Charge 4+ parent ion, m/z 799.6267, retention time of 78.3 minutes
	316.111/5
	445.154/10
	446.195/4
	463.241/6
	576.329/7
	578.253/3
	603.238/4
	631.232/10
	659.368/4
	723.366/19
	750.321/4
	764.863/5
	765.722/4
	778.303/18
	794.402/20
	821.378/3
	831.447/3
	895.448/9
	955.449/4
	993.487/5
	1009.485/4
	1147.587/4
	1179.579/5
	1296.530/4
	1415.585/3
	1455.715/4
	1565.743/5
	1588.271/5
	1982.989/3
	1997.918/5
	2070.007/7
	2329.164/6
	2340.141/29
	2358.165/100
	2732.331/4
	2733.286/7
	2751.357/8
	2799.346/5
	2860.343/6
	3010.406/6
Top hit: DAEEWFHTKSAELNKEVSTNTAMIQTSK - 0.90
Modifications: none | Monoisotopic mass: 3194.5190 Da | Error: -12.9 ppm | Intensity explained: 23% | Bonds covered: 7 of 27 | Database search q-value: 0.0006 | Protein: Keratin, type I cytoskeletal 13 (KRT13, P13646) | Protein positions: 291-318 | Precursor neutral mass: 3194.478 Da | Residues the ladder does not order: D1-E3, H7-T19, N20-M23, Q25-K28
Assigned peaks:
- b_3, 316.11
- b_4, 445.15
- y_4, 463.24
- y_5, 576.33
- a_5, 603.24
- b_5, 631.23
- b_6, 778.30
- y_9, 993.49
- b_17-NH3, 1997.92
- b_24, 2733.29
- y_24, 2751.36

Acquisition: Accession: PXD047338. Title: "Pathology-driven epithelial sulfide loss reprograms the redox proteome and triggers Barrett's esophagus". The sample under study is from Homo sapiens. The sample: material: esophageal biopsy. Enzyme: trypsin. The data come from timsTOF Pro 2.